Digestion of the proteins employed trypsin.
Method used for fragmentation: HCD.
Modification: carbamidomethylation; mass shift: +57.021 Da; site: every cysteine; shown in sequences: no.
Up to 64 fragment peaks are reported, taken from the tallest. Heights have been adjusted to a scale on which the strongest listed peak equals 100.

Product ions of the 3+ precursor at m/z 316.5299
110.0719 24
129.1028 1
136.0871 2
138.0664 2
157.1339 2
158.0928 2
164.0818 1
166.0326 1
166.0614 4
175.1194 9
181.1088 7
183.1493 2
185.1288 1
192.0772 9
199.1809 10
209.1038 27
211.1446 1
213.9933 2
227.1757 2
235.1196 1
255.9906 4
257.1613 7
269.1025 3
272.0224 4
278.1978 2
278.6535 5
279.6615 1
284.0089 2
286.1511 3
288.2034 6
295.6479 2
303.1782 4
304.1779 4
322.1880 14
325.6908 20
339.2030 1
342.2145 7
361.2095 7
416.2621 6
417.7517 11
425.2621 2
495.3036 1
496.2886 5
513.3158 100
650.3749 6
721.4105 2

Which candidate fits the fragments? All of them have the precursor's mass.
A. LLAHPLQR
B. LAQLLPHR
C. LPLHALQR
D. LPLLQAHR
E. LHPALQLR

A, peptide LLAHPLQR.

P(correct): 99%
Peak annotations:
m/z 110.0719: Imm-H
m/z 157.1339: internal LA-CO
m/z 158.0928: y1-NH3+
m/z 175.1194: y1+
m/z 181.1088: internal AH-CO
m/z 183.1493: internal PL-CO
m/z 185.1288: internal LA
m/z 199.1809: a2+
m/z 209.1038: internal AH
m/z 211.1446: internal PL
m/z 227.1757: b2+
m/z 235.1196: internal HP
m/z 257.1613: y4++
m/z 286.1511: y2-NH3+
m/z 303.1782: y2+
m/z 322.1880: internal LAH
m/z 325.6908: y5++
m/z 339.2030: internal PLQ
m/z 361.2095: y6++
m/z 416.2621: y3+
m/z 417.7517: y7++
m/z 495.3036: y4-H2O+
m/z 496.2886: y4-NH3+
m/z 513.3158: y4+
m/z 650.3749: y5+
m/z 721.4105: y6+